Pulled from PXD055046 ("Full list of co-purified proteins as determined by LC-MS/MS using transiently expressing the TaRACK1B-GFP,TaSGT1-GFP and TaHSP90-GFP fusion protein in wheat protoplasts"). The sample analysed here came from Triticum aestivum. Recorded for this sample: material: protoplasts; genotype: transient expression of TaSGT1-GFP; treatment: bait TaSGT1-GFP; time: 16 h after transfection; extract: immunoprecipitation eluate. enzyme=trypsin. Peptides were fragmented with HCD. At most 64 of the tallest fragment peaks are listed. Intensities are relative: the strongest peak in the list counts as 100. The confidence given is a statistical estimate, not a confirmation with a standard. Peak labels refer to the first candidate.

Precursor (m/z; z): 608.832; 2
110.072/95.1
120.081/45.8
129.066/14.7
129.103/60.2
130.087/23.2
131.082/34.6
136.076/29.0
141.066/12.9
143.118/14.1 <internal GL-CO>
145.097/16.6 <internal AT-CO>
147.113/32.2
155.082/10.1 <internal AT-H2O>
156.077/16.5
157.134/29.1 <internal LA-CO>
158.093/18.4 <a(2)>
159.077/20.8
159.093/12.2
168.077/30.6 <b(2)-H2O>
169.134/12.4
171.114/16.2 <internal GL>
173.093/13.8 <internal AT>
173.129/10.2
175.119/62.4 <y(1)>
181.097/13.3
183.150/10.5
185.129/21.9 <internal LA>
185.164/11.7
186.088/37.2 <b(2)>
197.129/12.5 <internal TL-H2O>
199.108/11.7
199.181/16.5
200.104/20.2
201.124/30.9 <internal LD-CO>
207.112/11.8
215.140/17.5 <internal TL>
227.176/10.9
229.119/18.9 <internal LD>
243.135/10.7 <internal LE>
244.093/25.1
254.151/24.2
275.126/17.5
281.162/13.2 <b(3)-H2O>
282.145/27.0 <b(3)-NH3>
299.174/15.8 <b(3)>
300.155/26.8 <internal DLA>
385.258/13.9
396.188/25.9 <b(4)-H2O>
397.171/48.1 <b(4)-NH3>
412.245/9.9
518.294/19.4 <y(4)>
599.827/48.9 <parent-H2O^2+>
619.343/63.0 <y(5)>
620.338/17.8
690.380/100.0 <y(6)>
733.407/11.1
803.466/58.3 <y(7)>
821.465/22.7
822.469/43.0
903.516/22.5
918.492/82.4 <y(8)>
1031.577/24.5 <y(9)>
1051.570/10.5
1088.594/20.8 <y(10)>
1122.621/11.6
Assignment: QGLDLATTLER
Conf.: confident, 98%
Competing matches: none close
PTMs: none; Chemical formula: C51H89N15O19; Monoisotopic mass: 1215.6459 Da; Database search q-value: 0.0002; Observed mass: 1215.649 Da; Order not fixed by the main ion series: T8-E10